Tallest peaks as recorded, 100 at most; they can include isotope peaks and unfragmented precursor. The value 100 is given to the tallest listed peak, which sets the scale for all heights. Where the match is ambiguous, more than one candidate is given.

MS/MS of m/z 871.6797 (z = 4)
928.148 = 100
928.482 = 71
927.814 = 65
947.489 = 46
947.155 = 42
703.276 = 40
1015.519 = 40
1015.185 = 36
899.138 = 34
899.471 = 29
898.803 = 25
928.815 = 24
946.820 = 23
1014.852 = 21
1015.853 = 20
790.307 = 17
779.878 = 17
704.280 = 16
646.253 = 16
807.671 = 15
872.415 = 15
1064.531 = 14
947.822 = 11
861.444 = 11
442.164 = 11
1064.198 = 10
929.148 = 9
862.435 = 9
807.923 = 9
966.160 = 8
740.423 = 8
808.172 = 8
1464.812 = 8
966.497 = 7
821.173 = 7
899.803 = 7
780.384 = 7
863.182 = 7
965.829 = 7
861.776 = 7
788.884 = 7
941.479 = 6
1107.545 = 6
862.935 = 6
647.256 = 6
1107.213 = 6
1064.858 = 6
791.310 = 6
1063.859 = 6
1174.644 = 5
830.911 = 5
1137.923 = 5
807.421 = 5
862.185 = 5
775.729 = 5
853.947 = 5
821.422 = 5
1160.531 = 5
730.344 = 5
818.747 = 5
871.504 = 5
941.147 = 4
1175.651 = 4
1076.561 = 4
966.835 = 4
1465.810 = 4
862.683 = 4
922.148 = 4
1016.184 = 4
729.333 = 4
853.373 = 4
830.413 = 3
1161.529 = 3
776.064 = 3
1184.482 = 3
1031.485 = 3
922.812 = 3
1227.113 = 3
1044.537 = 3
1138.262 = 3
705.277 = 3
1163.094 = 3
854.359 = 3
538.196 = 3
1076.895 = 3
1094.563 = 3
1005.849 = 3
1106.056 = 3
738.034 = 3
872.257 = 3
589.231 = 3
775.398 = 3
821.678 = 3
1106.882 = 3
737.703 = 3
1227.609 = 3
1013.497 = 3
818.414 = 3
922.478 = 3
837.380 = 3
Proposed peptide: TQNDNIKLAKDAGADVVGGDDLIEKISGGFM(+15.99)EF
Conf.: 0.90
Modified residues: oxidation on M31
Elemental formula: C150H239N39O54S
Monoisotopic mass: 3482.6875 Da
Precursor error: +0.6 ppm
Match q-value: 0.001
Protein match: Ribosomal protein (CHLRE_02g088900v5, A8I8Z4)
Species: Chlamydomonas reinhardtii
Observed mass: 3482.690 Da
Interpreted peaks:
mz,ion
442.16,y(3)
589.23,y(4)
646.25,y(5)
703.28,y(6)
790.31,y(7)
1031.49,y(9)
1160.53,y(10)
1106.06,b(22)^2
737.70,b(22)^3
775.40,b(23)^3
1227.11,b(24)^2
818.41,b(24)^3
898.80,b(26)^3
927.81,b(27)^3
946.82,b(28)^3
965.83,b(29)^3
1014.85,b(30)^3
1063.86,b(31)^3
647.26,y(5)+i
704.28,y(6)+i
738.03,b(22)^3+i
775.73,b(23)^3+i
776.06,b(23)^3+2i
791.31,y(7)+i
818.75,b(24)^3+i
899.14,b(26)^3+i
899.47,b(26)^3+2i
899.80,b(26)^3+3i
928.15,b(27)^3+i
928.48,b(27)^3+2i
928.82,b(27)^3+3i
947.16,b(28)^3+i
947.49,b(28)^3+2i
947.82,b(28)^3+3i
966.16,b(29)^3+i
966.50,b(29)^3+2i
966.84,b(29)^3+3i
1015.19,b(30)^3+i
1015.52,b(30)^3+2i
1015.85,b(30)^3+3i
1064.20,b(31)^3+i
1064.53,b(31)^3+2i
1064.86,b(31)^3+3i
1161.53,y(10)+i
1227.61,b(24)^2+i

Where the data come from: The sample is from Chlamydomonas reinhardtii. Recorded for this sample: run type: fraction series; strain: UTEX 90; material: whole-cell native extract; treatment: DSSO crosslinking (0.5 mM, 1 hour); extract: size exclusion chromatography fraction of native extract; fraction: SEC fraction 15. The protease used was chymotrypsin. Mass spectrometer Orbitrap Fusion Lumos, fragmentation CID.